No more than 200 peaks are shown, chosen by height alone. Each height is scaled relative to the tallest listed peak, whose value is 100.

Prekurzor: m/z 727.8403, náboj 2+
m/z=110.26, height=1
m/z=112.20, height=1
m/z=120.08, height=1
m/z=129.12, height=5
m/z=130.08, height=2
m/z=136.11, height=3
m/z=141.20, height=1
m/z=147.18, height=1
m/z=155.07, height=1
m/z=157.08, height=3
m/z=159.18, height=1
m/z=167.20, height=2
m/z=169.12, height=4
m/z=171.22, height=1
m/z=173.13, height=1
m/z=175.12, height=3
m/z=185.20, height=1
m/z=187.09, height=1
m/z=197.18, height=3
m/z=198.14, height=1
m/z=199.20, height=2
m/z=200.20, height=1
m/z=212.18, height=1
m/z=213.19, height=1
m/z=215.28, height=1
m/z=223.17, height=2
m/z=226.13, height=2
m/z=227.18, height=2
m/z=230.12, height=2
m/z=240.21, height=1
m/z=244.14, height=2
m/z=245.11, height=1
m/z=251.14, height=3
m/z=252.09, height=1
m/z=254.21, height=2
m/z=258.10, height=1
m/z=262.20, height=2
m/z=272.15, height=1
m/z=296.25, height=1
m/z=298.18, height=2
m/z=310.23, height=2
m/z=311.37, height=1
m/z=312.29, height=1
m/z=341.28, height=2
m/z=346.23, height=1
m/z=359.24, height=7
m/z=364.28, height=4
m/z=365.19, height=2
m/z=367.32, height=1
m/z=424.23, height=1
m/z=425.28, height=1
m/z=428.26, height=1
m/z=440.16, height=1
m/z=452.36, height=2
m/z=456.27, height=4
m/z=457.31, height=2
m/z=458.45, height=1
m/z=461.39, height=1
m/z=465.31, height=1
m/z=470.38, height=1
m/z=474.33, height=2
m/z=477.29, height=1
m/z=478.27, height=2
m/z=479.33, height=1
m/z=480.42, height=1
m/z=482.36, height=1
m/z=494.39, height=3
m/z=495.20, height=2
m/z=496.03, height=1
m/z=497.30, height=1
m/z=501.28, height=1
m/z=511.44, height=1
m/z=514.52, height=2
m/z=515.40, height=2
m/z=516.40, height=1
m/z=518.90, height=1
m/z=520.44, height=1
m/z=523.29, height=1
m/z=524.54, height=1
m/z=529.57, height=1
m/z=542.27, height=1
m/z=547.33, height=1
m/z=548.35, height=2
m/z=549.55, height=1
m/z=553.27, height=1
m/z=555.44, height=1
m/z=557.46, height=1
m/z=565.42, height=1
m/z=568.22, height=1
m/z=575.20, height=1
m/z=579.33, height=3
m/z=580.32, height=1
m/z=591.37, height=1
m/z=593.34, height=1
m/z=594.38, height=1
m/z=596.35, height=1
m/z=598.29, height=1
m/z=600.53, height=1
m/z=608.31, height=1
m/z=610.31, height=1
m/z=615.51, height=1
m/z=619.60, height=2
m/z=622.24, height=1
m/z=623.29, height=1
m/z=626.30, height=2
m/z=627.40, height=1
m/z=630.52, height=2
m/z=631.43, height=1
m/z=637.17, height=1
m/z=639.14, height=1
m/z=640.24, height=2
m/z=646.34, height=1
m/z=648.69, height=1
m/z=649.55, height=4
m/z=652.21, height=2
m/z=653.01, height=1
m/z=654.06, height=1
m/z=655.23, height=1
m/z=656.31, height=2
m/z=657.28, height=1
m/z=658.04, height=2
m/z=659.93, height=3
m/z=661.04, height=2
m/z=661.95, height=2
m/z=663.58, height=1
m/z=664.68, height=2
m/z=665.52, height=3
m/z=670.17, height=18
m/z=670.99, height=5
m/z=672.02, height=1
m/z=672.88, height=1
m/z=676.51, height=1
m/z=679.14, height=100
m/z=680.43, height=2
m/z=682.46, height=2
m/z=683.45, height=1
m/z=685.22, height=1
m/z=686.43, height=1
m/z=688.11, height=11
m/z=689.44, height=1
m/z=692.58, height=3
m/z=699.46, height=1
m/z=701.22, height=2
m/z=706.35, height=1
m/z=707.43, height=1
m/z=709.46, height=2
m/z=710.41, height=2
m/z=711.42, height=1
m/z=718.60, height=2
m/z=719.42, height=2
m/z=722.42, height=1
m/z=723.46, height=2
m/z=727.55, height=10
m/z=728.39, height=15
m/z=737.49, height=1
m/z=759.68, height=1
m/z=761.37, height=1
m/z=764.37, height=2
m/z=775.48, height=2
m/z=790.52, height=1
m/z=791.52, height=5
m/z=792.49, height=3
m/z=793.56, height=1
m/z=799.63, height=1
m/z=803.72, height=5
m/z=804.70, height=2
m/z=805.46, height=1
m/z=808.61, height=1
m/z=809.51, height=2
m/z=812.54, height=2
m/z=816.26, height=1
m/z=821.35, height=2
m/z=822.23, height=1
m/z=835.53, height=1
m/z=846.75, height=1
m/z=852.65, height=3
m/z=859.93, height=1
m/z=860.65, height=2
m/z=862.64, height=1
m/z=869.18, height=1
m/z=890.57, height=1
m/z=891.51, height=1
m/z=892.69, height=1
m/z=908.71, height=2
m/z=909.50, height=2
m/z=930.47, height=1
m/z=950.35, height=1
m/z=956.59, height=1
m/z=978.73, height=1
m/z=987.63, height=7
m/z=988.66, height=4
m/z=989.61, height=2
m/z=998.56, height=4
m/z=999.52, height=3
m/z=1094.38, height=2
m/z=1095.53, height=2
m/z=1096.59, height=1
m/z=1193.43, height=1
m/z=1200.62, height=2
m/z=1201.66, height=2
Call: no confident match

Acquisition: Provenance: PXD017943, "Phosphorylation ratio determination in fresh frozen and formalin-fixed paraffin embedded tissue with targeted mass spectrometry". The biological source of the sample is Homo sapiens. Conditions of this sample: material: fresh frozen brain tissue; clinical group: normal brain. The data come from Orbitrap Fusion Lumos. Expect fragment mass errors of up to 0.5 m/z.